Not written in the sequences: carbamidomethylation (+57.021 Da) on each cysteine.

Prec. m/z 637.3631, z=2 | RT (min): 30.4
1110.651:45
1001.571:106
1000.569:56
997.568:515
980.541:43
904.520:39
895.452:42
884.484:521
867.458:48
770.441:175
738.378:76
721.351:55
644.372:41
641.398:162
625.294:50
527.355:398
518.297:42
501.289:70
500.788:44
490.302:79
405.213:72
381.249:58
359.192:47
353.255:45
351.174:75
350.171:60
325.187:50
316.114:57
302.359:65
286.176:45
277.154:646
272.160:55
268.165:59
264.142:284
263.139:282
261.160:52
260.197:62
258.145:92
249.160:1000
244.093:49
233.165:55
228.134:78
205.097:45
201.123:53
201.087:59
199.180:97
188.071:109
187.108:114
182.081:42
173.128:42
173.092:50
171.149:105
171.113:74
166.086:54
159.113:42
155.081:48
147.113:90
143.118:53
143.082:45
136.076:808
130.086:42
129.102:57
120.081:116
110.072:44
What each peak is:
m/z 129.102: y1-H2O
m/z 130.086: y1-NH3
m/z 136.076: imm(Y)
m/z 143.118: int GL-CO
m/z 147.113: y1
m/z 155.081: int PG
m/z 171.113: int GL
m/z 228.134: int IN
m/z 244.093: int NE
m/z 249.160: a2
m/z 260.197: y2
m/z 268.165: int PGL
m/z 277.154: b2
m/z 381.249: int PGLI
m/z 527.355: y5
m/z 641.398: y6
m/z 770.441: y7
m/z 867.458: y8-NH3
m/z 884.484: y8
m/z 980.541: y9-NH3
m/z 997.568: y9
m/z 1110.651: y10
Peptide call: YLINENPGLIK - 0.99
Elemental formula: C59H96N14O17 | Matched intensity: 62% | Cleavages seen: 8 of 10 | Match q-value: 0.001

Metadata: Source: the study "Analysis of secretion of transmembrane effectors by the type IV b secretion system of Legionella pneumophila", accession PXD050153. Taxon: Legionella pneumophila. The peptides come from proteins digested with trypsin. Note that the data were acquired on Q Exactive with HCD fragmentation.